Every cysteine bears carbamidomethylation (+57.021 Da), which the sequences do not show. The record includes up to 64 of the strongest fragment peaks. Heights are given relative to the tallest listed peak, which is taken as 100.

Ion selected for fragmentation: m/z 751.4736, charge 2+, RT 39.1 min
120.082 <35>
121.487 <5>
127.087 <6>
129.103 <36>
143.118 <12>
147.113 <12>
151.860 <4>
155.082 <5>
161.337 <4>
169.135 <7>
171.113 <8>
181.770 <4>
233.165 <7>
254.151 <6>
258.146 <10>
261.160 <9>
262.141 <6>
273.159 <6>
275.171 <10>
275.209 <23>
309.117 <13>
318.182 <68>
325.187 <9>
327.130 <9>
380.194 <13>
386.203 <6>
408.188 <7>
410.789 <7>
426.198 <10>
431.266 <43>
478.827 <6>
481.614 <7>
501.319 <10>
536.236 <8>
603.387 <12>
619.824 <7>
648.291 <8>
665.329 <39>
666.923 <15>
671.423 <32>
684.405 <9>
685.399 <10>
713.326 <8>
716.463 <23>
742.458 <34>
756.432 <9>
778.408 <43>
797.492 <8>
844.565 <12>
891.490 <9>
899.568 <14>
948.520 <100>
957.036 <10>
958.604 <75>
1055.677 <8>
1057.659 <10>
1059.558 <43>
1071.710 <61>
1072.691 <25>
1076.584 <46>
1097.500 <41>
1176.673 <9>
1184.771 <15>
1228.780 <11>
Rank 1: GIFLINKLSQIKK
Probability: 99%
Molecular formula: C71H124N18O17 | Source protein: Polyglutamylase complex subunit TTLL1 (TTLL1, O95922) | Position in protein: 147-159 | Measured neutral mass: 1500.933 Da
Interpreted peaks: imm F at 120.082, y1-H2O at 129.103, a2 at 143.118, y1 at 147.113, b2 at 171.113, y2 at 275.209, b3 at 318.182, b4 at 431.266, y5 at 603.387, y6 at 716.463, y7 at 844.565, b8 at 899.568, y8 at 958.604, y10 at 1184.771

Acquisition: Sample from Homo sapiens. Protease: trypsin. Fragmentation mode: HCD.